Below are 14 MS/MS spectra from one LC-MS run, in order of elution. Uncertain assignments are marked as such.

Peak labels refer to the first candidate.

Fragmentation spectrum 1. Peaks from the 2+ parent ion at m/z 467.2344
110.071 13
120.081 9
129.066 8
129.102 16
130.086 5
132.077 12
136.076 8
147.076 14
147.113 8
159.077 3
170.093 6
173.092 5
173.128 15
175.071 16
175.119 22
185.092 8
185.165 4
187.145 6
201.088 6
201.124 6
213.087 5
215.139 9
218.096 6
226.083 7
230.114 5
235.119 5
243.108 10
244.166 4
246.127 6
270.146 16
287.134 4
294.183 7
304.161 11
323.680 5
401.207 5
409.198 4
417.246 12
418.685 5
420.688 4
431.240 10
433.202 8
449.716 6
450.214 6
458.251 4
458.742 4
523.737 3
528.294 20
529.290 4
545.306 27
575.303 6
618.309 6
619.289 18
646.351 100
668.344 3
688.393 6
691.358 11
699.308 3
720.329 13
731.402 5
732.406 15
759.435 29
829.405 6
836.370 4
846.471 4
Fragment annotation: 147.113 is y1 | 294.183 is y2 | 431.240 is y3 | 528.294 is y4 | 691.358 is y5 | 243.108 is b2 | 129.102 is y1-H2O | 130.086 is y1-NH3 | 226.083 is b2-NH3 | 110.071 is imm(H) | 120.081 is imm(F) | 136.076 is imm(Y)
Proposed peptide: NQYPHFK [very strong]
Theoretical neutral mass: 932.4505 Da | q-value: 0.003 | Measured neutral mass: 932.454 Da

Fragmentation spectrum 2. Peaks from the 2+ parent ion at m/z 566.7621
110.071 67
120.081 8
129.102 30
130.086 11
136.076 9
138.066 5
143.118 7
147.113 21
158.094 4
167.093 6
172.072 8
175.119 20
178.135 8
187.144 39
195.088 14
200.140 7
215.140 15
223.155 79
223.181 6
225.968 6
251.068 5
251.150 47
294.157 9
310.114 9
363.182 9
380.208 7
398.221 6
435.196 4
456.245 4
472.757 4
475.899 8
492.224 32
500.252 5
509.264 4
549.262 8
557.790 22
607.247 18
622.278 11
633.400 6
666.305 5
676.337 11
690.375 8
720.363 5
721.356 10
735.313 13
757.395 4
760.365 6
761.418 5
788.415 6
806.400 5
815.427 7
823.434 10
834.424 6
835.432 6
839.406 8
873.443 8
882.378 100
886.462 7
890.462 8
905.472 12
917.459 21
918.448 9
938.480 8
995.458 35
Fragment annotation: 175.119 is y1 | 363.182 is y3 | 492.224 is y4 | 607.247 is y5 | 735.313 is y6 | 882.378 is y7 | 995.458 is y8 | 251.150 is b2 | 398.221 is b3 | 158.094 is y1-NH3 | 380.208 is b3-H2O | 223.155 is a2 | 110.071 is imm(H) | 120.081 is imm(F)
Proposed peptide: HIFQN[Deamidated]EGMR [very strong]
Theoretical neutral mass: 1131.5131 Da | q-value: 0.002 | Measured neutral mass: 1131.510 Da

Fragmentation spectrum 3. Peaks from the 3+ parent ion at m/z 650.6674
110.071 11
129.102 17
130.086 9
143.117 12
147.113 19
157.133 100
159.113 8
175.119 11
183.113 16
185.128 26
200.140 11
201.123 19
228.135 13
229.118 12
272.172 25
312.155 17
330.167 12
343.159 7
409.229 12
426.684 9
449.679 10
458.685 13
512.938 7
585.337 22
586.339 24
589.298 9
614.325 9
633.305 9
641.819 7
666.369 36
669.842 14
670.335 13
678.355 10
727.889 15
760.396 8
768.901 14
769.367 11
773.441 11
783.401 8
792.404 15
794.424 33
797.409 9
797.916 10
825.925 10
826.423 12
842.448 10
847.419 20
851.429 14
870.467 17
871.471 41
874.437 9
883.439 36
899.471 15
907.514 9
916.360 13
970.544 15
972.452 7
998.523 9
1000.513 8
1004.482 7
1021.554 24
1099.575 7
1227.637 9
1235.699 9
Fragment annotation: 175.119 is y1 | 272.172 is y2 | 409.229 is y3 | 666.369 is y6 | 794.424 is y7 | 907.514 is y8 | 1021.554 is y9 | 1235.699 is y11 | 768.901 is y14(2+) | 797.409 is y15(2+) | 825.925 is y16(2+) | 883.439 is y17(2+) | 185.128 is b2 | 760.396 is y14-NH3(2+) | 874.437 is y17-H2O(2+) | 157.133 is a2 | 343.159 is internal-IN[Deamidated]GG | 110.071 is imm(H) | 797.916 is y15(2+)+i | 826.423 is y16(2+)+i
Proposed peptide: AIN[Deamidated]GGPGM[Oxidation]TINIQGTVHPR [moderate]; alternatively AIN[Deamidated]GGP[Oxidation]GMTINIQGTVHPR [very weak]
Measured neutral mass: 1948.980 Da

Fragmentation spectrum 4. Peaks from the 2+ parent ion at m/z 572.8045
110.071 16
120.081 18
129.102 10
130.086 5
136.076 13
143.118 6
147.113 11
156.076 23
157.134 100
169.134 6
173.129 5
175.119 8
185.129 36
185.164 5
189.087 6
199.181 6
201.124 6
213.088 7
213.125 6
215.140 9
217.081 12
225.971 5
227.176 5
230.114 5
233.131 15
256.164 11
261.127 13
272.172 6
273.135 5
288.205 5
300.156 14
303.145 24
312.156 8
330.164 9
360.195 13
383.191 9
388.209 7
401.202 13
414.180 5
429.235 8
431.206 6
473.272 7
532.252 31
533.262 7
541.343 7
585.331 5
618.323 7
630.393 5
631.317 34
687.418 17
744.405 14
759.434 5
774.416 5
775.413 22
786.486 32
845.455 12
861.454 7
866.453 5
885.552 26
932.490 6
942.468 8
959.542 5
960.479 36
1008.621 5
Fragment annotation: 156.076 is y1 | 303.145 is y2 | 431.206 is y3 | 532.252 is y4 | 631.317 is y5 | 744.405 is y6 | 845.455 is y7 | 960.479 is y8 | 185.129 is b2 | 300.156 is b3 | 401.202 is b4 | 414.180 is y3-NH3 | 942.468 is y8-H2O | 383.191 is b4-H2O | 157.134 is a2 | 173.129 is internal-VT-CO | 189.087 is internal-DT-CO | 201.124 is internal-VT | 215.140 is internal-TL | 217.081 is internal-DT | 230.114 is internal-TQ | 312.156 is internal-IDT-H2O | 330.164 is internal-IDT | 429.235 is internal-DTLV | 110.071 is imm(H) | 120.081 is imm(F)
Proposed peptide: AIDTLVTQFH [very strong]
Theoretical neutral mass: 1143.5924 Da | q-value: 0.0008 | Measured neutral mass: 1143.594 Da

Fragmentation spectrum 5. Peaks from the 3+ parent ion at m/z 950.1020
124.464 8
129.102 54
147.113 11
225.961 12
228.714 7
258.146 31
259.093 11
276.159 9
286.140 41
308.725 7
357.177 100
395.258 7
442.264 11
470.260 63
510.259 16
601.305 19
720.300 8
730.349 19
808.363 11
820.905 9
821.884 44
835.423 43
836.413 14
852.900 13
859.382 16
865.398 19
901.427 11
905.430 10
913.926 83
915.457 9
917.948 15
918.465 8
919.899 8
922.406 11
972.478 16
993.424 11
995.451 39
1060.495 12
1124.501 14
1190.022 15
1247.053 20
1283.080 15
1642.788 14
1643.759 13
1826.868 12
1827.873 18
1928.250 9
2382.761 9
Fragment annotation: 147.113 is y1 | 276.159 is y2 | 510.259 is y4 | 835.423 is y7 | 972.478 is y8 | 1642.788 is y14 | 821.884 is y14(2+) | 865.398 is y15(2+) | 1826.868 is y16 | 913.926 is y16(2+) | 995.451 is y17(2+) | 1124.501 is y19(2+) | 1190.022 is y20(2+) | 286.140 is b2 | 357.177 is b3 | 470.260 is b4 | 601.305 is b5 | 730.349 is b6 | 859.382 is b7 | 905.430 is y16-NH3(2+) | 129.102 is a1 | 258.146 is a2 | 442.264 is a4 | 259.093 is internal-EE | 1827.873 is y16+i
Proposed peptide: [Carbamidomethyl]-VEALMEEYPSPSEDELHPEVYAEK [moderate]
Measured neutral mass: 2847.284 Da

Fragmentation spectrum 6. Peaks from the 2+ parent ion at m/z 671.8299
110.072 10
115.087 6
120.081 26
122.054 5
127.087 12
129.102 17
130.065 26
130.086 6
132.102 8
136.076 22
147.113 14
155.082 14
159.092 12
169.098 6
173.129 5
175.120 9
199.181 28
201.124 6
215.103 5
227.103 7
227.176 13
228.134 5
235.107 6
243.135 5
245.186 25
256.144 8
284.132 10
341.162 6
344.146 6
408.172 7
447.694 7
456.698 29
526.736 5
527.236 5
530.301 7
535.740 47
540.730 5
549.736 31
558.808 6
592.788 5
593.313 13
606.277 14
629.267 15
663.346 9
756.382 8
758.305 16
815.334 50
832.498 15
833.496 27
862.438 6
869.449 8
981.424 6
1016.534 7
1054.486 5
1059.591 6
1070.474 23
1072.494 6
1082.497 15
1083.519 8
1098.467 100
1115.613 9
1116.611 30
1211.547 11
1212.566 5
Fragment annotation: 132.102 is y1 | 245.186 is y2 | 629.267 is b5 | 758.305 is b6 | 815.334 is b7 | 408.172 is b7(2+) | 456.698 is b8(2+) | 1098.467 is b9 | 549.736 is b9(2+) | 1211.547 is b10 | 606.277 is b10(2+) | 227.176 is y2-H2O | 447.694 is b8-H2O(2+) | 540.730 is b9-H2O(2+) | 1070.474 is a9 | 341.162 is internal-GPW | 159.092 is imm(W)
Proposed peptide: MREPDEGPWLL [very strong]
Theoretical neutral mass: 1341.6387 Da | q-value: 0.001 | Measured neutral mass: 1341.645 Da

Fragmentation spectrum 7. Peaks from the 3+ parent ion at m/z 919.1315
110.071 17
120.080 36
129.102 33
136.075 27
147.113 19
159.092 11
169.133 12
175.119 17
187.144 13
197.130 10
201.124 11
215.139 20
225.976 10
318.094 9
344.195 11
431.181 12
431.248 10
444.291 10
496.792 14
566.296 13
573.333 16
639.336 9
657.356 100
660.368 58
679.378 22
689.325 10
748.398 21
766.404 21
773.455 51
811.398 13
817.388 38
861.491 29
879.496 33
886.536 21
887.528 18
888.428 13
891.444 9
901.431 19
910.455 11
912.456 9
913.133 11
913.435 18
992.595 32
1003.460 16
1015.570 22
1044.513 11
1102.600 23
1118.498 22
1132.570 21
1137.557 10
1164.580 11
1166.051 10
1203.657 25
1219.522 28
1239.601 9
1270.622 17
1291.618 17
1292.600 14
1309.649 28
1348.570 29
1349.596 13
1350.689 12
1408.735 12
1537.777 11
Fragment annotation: 175.119 is y1 | 444.291 is y4 | 573.333 is y5 | 660.368 is y6 | 773.455 is y7 | 886.536 is y8 | 1015.570 is y9 | 1102.600 is y10 | 1203.657 is y11 | 1350.689 is y12 | 1132.570 is y20(2+) | 1270.622 is y22(2+) | 215.139 is b2 | 1291.618 is b11 | 197.130 is b2-H2O | 344.195 is b3-H2O | 187.144 is a2 | 913.133 is p-NH3(3+) | 120.080 is imm(F)
Proposed peptide: LTFEDETKPTEIM[Oxidation]TSELISEGLVR with an M+1 precursor [very strong]
Theoretical neutral mass: 2753.3681 Da | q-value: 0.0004 | Measured neutral mass: 2754.373 Da (M+1 peak)

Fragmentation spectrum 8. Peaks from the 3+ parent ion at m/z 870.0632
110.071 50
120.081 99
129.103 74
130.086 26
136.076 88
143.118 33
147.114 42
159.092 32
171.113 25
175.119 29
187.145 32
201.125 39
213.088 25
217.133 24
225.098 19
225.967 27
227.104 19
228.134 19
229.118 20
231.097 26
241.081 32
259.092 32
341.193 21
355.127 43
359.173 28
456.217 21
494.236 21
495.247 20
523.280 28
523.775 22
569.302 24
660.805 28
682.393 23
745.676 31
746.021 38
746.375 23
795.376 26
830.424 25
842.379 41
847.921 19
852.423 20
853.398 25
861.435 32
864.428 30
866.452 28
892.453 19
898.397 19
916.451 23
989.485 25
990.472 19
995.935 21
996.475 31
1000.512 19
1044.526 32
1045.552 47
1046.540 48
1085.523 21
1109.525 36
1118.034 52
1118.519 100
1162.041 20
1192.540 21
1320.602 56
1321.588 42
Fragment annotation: 147.114 is y1 | 341.193 is y3 | 456.217 is y4 | 569.302 is y5 | 682.393 is y6 | 989.485 is y8 | 495.247 is y8(2+) | 1118.519 is y9 | 1320.602 is y11 | 660.805 is y11(2+) | 1118.034 is y19(2+) | 259.092 is b2 | 129.103 is y1-H2O | 130.086 is y1-NH3 | 1109.525 is y19-NH3(2+) | 241.081 is b2-H2O | 355.127 is b3-H2O | 231.097 is a2 | 359.173 is internal-NPF | 110.071 is imm(H) | 120.081 is imm(F)
Proposed peptide: EENPFNQSDLLSDEC[Carbamidomethyl]FILDHGK with an M+1 precursor [strong]
Theoretical neutral mass: 2606.1595 Da | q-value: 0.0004 | Measured neutral mass: 2607.168 Da (M+1 peak)

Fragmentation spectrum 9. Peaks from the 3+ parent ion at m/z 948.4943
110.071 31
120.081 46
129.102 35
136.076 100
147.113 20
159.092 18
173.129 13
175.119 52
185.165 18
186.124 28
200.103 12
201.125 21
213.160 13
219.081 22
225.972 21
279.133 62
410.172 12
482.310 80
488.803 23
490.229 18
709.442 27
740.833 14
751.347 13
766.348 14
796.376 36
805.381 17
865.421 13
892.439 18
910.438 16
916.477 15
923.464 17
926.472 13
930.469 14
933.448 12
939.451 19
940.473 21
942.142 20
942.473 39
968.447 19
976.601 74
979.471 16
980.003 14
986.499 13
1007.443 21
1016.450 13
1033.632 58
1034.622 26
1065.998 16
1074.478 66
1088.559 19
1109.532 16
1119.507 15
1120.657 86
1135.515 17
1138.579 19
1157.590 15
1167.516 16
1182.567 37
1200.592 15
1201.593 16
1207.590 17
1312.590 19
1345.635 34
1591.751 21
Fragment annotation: 175.119 is y1 | 482.310 is y4 | 709.442 is y6 | 976.601 is y9 | 488.803 is y9(2+) | 1033.632 is y10 | 1120.657 is y11 | 213.160 is b2 | 1182.567 is b11 | 1345.635 is b12 | 805.381 is b14(2+) | 1591.751 is b14-H2O | 796.376 is b14-H2O(2+) | 185.165 is a2 | 942.142 is p-H2O(3+) | 942.473 is p-NH3(3+) | 173.129 is internal-VT-CO | 201.125 is internal-VT | 110.071 is imm(H) | 136.076 is imm(Y)
Proposed peptide: IVSDSEVTHDVYYTISGPGINLPPIR with an M+1 precursor [strong]
Theoretical neutral mass: 2841.4549 Da | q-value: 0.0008 | Measured neutral mass: 2842.461 Da (M+1 peak)

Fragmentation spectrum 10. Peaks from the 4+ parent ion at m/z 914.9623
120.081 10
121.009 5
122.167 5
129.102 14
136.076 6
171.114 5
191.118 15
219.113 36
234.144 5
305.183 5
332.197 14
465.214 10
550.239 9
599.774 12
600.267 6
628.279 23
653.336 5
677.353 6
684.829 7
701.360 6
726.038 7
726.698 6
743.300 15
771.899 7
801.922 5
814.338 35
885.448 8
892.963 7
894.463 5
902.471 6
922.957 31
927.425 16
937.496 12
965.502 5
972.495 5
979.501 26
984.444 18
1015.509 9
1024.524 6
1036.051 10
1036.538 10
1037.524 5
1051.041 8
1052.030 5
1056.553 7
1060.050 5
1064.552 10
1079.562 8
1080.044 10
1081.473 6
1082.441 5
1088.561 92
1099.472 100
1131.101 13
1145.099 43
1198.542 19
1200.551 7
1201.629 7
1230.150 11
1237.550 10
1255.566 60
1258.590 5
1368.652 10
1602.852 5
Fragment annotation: 234.144 is y2 | 305.183 is y3 | 465.214 is y4 | 628.279 is y5 | 743.300 is y6 | 814.338 is y7 | 927.425 is y8 | 984.444 is y9 | 1099.472 is y10 | 550.239 is y10(2+) | 1198.542 is y11 | 599.774 is y11(2+) | 1255.566 is y12 | 1368.652 is y13 | 684.829 is y13(2+) | 219.113 is b2 | 332.197 is b3 | 801.922 is b15(2+) | 937.496 is b18(2+) | 1024.524 is b20(2+) | 1060.050 is b21(2+) | 1088.561 is b22(2+) | 726.038 is b22(3+) | 1145.099 is b23(2+) | 1201.629 is b24(2+) | 1230.150 is b25(2+) | 129.102 is y1-H2O | 1081.473 is y10-H2O | 1082.441 is y10-NH3 | 1237.550 is y12-H2O | 892.963 is b17-H2O(2+) | 972.495 is b19-NH3(2+) | 1015.509 is b20-H2O(2+) | 1051.041 is b21-H2O(2+) | 1079.562 is b22-H2O(2+) | 1080.044 is b22-NH3(2+) | 191.118 is a2 | 171.114 is internal-GL | 120.081 is imm(F) | 136.076 is imm(Y)
Proposed peptide: AFLPAM[Oxidation]IANNHGHLVSIASSAGLIGVN[Deamidated]GLADYC[Carbamidomethyl]ASK [strong]
Theoretical neutral mass: 3655.8127 Da | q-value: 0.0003 | Measured neutral mass: 3655.820 Da

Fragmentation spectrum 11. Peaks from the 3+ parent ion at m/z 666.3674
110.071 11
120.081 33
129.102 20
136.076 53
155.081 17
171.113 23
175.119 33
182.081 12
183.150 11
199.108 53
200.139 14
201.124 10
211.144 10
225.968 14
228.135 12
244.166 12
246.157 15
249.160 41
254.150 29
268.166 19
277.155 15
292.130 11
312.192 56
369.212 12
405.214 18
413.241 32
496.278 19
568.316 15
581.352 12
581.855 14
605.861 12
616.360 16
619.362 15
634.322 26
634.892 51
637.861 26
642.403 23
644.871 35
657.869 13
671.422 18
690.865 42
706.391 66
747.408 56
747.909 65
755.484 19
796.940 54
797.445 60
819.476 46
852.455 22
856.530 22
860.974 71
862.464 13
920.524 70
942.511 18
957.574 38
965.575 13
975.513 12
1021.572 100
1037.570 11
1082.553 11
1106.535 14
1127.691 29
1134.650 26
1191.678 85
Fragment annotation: 175.119 is y1 | 671.422 is y6 | 634.322 is y11(2+) | 690.865 is y12(2+) | 747.408 is y13(2+) | 796.940 is y14(2+) | 860.974 is y15(2+) | 942.511 is y16(2+) | 277.155 is b2 | 405.214 is b3 | 1082.553 is b9 | 852.455 is y15-NH3(2+) | 249.160 is a2 | 120.081 is imm(F) | 136.076 is imm(Y) | 747.909 is y13(2+)+i | 797.445 is y14(2+)+i
Proposed peptide: LYQVLLTDNPFGIQVVR with a sodium ion in place of a proton (+21.982 Da) (unlocalised) [strong]
Measured neutral mass: 1996.080 Da

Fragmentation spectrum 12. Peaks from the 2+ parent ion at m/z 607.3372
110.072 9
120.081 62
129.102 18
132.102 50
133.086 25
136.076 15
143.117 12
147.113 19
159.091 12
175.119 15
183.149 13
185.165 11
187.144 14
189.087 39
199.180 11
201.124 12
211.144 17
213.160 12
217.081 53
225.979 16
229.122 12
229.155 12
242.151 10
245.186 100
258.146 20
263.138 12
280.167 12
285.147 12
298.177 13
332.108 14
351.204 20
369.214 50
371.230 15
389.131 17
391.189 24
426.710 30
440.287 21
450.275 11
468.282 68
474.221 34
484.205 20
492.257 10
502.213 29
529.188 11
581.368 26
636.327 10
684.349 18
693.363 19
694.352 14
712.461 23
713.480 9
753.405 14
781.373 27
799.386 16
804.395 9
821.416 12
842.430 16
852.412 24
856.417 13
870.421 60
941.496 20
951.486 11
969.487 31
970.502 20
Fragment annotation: 132.102 is y1 | 245.186 is y2 | 712.461 is y7 | 217.081 is b2 | 332.108 is b3 | 389.131 is b4 | 502.213 is b5 | 799.386 is b8 | 870.421 is b9 | 969.487 is b10 | 484.205 is b5-H2O | 781.373 is b8-H2O | 852.412 is b9-H2O | 951.486 is b10-H2O | 189.087 is a2 | 474.221 is a5 | 842.430 is a9 | 941.496 is a10 | 258.146 is internal-SAV | 280.167 is internal-PLS-H2O | 298.177 is internal-PLS | 369.214 is internal-PLSA | 371.230 is internal-LSAV | 468.282 is internal-PLSAV | 581.368 is internal-PLSAVL
Proposed peptide: SEDGLPLSAVLL [very strong]
Theoretical neutral mass: 1212.6602 Da | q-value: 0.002 | Measured neutral mass: 1212.660 Da

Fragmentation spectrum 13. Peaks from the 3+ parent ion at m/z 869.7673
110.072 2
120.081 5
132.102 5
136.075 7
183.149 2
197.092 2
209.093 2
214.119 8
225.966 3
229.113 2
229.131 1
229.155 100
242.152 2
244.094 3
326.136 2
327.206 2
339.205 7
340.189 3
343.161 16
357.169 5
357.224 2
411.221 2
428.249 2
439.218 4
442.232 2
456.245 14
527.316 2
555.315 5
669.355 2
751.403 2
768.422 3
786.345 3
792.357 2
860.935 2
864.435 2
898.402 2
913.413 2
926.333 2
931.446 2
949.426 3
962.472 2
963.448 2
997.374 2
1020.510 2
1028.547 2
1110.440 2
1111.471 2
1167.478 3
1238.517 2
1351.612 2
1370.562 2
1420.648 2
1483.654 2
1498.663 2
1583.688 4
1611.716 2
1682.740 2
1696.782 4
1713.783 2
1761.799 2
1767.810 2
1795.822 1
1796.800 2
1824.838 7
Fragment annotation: 132.102 is y1 | 229.155 is y2 | 214.119 is b2 | 343.161 is b3 | 456.245 is b4 | 555.315 is b5 | 669.355 is b7 | 768.422 is b8 | 1028.547 is b10 | 339.205 is y3-H2O | 340.189 is y3-NH3 | 197.092 is b2-NH3 | 326.136 is b3-NH3 | 439.218 is b4-NH3 | 751.403 is b8-NH3 | 428.249 is a4 | 527.316 is a5 | 242.152 is internal-IQ | 244.094 is internal-NE | 110.072 is imm(H) | 136.075 is imm(Y)
Proposed peptide: VNELVGGVLM[Oxidation]LASMYHDEYIQPL [moderate]; alternatively VNELVGGVLMLASM[Oxidation]YHDEYIQPL [very weak]
Measured neutral mass: 2606.280 Da

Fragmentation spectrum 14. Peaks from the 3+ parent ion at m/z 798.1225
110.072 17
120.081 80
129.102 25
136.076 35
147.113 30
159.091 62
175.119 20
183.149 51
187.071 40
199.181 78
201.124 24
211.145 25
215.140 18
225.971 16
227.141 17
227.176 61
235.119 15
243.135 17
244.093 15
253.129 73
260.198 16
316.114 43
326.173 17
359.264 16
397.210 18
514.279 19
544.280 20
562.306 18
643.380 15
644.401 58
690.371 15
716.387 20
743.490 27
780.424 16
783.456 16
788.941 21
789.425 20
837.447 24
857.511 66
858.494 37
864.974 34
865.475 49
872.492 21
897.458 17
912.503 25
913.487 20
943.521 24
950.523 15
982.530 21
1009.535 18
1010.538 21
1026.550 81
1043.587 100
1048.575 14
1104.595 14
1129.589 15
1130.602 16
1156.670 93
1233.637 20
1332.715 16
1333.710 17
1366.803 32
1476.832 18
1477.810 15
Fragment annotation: 147.113 is y1 | 260.198 is y2 | 359.264 is y3 | 644.401 is y6 | 857.511 is y8 | 1043.587 is y9 | 1156.670 is y10 | 1366.803 is y12 | 227.176 is b2 | 783.456 is b8 | 912.503 is b9 | 1026.550 is b10 | 129.102 is y1-H2O | 1009.535 is b10-NH3 | 199.181 is a2 | 244.093 is internal-GDA | 159.091 is imm(W) | 1010.538 is b10-NH3+i
Proposed peptide: LIVGDATLENPILWNVADVVLK [very strong]
Theoretical neutral mass: 2391.3413 Da | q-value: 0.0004 | Measured neutral mass: 2391.346 Da

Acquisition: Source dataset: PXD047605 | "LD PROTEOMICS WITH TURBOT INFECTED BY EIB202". Sample species: Scophthalmus maximus. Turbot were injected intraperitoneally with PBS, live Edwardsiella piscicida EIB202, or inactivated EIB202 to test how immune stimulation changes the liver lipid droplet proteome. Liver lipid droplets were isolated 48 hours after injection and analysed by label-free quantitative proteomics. Conditions of this sample: material: liver lipid droplets; time: 48 hours post-injection; treatment: PBS injection (control). The peptides result from digestion with trypsin. Acquisition details: instrument Q Exactive HF, fragmentation HCD.